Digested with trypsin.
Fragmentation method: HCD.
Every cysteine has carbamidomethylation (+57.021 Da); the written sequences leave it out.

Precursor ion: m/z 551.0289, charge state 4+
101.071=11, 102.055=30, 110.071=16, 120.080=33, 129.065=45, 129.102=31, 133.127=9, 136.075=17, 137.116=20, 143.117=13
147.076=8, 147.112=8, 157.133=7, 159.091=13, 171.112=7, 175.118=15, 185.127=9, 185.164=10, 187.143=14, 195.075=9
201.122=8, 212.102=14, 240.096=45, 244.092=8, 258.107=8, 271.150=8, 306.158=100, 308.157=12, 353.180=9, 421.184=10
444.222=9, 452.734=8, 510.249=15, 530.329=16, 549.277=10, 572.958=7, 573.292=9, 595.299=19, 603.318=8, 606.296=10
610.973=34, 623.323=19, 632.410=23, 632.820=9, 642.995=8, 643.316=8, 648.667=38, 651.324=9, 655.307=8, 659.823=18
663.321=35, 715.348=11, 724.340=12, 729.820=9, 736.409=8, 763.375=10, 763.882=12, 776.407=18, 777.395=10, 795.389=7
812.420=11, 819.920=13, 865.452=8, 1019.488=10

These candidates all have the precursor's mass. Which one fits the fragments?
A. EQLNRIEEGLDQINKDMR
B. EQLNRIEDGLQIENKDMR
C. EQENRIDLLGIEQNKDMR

A

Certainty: 0.99
Explained peaks: 101.07 Q immonium; 102.06 a1; 143.12 int(GL-CO); 171.11 int(GL); 175.12 y1; 240.10 b2-H2O; 244.09 int(DQ); 258.11 b2; 271.15 int(NR); 306.16 y2; 353.18 b3-H2O; 421.18 y3; 444.22 y7-NH3++; 452.73 y7++; 510.25 y8++; 549.28 y4; 572.96 y14+++; 573.29 y14+++ 13C; 595.30 y10++; 610.97 y15+++; 623.32 b5-H2O; 648.67 y16+++; 659.82 y11++; 663.32 y5; 724.34 y12++; 736.41 b6-H2O; 776.41 y6; 865.45 b7-H2O; 1019.49 y8